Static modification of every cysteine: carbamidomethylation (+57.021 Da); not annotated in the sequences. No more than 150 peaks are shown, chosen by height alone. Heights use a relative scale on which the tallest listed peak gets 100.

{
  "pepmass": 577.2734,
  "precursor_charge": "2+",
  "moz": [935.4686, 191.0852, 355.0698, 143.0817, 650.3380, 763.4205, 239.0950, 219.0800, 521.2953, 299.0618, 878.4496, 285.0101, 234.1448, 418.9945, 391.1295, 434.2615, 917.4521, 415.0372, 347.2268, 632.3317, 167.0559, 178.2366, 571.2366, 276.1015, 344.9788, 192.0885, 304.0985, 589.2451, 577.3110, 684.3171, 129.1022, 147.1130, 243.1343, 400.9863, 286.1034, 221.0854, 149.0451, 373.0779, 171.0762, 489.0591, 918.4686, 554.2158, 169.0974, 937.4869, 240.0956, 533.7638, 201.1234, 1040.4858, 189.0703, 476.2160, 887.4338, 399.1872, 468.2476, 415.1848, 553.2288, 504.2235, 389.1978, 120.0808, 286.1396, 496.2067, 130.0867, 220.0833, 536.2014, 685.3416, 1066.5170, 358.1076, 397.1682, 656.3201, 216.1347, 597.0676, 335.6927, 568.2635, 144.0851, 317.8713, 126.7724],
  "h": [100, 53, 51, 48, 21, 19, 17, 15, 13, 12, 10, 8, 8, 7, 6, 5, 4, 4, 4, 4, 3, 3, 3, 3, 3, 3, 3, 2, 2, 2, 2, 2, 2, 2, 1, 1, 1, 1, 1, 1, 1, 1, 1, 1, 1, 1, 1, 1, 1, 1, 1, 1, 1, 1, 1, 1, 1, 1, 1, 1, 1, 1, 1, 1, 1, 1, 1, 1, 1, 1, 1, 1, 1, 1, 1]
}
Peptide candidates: {"SMGDIESSISK": "near certain"}
PTMs: none | Formula: C46H80N12O20S | Calculated monoisotopic mass: 1152.5333 Da | Explained intensity: 59% | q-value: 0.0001 | Protein: m7GpppN-mRNA hydrolase (LOC113493800, A0A7E5VH31) | Protein positions: 265-275 | Observed mass: 1152.532 Da
Peak labels:
147.1130 y1
234.1448 y2
347.2268 y3
434.2615 y4
521.2953 y5
650.3380 y6
763.4205 y7
878.4496 y8
935.4686 y9
1066.5170 y10
533.7638 y10²⁺
219.0800 b2
276.1015 b3
391.1295 b4
129.1022 y1-H2O
130.0867 y1-NH3
216.1347 y2-H2O
632.3317 y6-H2O
917.4521 y9-H2O
191.0852 a2
568.2635 prec-H2O²⁺
189.0703 int MG
201.1234 int SI
243.1343 int IE
286.1396 int GDI
304.0985 int MGD
415.1848 int GDIE
192.0885 a2 M+1
220.0833 b2 M+1

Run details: Organisms in this study: Spodoptera frugiperda and Trichoplusia ni. Experimental condition: strain: High Five; material: cells; extract: tryptic peptides, high pH reversed-phase prefractionated; method: MaxQuant Andromeda peak list, HCD FTMS. The peptides come from proteins digested with trypsin. Multiply charged fragments may be listed at their singly charged m/z, since the data were charge-deconvoluted.